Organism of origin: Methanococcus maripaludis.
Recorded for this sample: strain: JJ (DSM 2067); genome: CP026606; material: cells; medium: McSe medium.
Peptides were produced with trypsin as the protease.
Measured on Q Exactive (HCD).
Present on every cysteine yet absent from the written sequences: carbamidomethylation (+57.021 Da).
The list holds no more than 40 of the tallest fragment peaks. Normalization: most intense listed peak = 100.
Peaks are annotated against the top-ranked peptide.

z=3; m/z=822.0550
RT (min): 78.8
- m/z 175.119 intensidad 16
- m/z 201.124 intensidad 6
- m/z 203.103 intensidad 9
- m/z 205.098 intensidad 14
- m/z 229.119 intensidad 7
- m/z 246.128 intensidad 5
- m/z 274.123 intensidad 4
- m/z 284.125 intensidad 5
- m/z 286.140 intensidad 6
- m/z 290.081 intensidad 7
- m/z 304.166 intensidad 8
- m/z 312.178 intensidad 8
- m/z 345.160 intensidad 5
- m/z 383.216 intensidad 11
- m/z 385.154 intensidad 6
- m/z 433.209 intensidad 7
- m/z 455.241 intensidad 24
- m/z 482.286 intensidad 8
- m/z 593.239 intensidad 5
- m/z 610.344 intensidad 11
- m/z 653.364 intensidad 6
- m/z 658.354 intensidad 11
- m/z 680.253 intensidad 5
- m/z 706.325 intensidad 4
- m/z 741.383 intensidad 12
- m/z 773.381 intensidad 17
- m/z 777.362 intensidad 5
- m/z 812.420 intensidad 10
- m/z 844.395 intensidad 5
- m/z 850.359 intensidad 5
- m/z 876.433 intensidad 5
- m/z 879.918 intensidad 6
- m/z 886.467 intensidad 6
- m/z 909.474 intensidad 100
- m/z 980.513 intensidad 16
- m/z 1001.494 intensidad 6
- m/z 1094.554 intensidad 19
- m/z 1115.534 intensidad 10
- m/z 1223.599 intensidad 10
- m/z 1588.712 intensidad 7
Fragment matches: y1 175.119 | y2 312.178 | y3 383.216 | y4 482.286 | y5 610.344 | y6 741.383 | y7 812.420 | y8 909.474 | y8^2 455.241 | y9 980.513 | y10 1094.554 | y11 1223.599 | y14 1588.712 | y15^2 844.395 | y16^2 879.918 | b2 205.098 | b3 304.166 | b4 433.209 | b5 593.239 | b6 706.325 | b7 777.362 | b8 876.433 | VE-28 internal 201.124 | VE internal 229.119 | CI-28 internal 246.128 | CI internal 274.123 | GVE internal 286.140 | EC internal 290.081 | CIA internal 345.160
Possible identities:
- FGVECIAVDSYENAPAMQVAHR | 99%
Chemical formula: C106H162N30O34S2 | Monoisotopic mass: 2463.1311 Da | Intensity explained: 81% | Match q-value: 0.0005 | Neutral mass: 2463.143 Da | Order not fixed by the main ion series: F1-G2, D9-Y11